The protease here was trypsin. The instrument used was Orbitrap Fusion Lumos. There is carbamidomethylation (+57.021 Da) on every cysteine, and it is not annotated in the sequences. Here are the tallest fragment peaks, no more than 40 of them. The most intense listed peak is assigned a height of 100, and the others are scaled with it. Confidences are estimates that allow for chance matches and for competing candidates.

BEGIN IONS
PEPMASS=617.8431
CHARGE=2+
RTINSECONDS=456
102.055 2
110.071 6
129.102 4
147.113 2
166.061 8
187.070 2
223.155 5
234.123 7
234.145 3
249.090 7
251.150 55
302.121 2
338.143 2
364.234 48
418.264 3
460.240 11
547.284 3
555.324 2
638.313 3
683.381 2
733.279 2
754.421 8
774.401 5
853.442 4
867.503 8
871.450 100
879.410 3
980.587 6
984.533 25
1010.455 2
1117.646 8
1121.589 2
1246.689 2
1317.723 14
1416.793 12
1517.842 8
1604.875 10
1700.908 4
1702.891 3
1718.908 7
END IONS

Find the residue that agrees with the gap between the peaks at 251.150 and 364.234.
Between the peaks lies a gap of 113.084, matching leucine or isoleucine (L/I), for which the residue mass is 113.084.

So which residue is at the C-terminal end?
Lysine, written K.

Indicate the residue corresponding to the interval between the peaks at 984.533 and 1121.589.
The residue mass of histidine (H) is 137.059, which matches the gap of 137.056.

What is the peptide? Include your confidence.
IHIPGGLSPESK [99%]

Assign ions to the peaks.
y1+ (147.113), y2+ (234.145), y4+ (460.240), y8+ (774.401), y9+ (871.450), y10+ (984.533), y11+ (1121.589), b2+ (251.150), b3+ (364.234), y1-H2O+ (129.102), y9-H2O+ (853.442), a2+ (223.155), E immonium (102.055), H immonium (110.071)
Further peaks fit a co-eluting peptide: M[Oxidation]TATGSGENSTVAEHLIAQHSAIK, charge 4, m/z 618.06; its peaks: b2+ (249.090), y4+ (418.264), y5+ (555.324), y6+ (683.381), y7+ (754.421), y8+ (867.503), y9+ (980.587), y10+ (1117.646), y11+ (1246.689), y12+ (1317.723), y13+ (1416.793), y14+ (1517.842), y15+ (1604.875), y16+ (1718.908)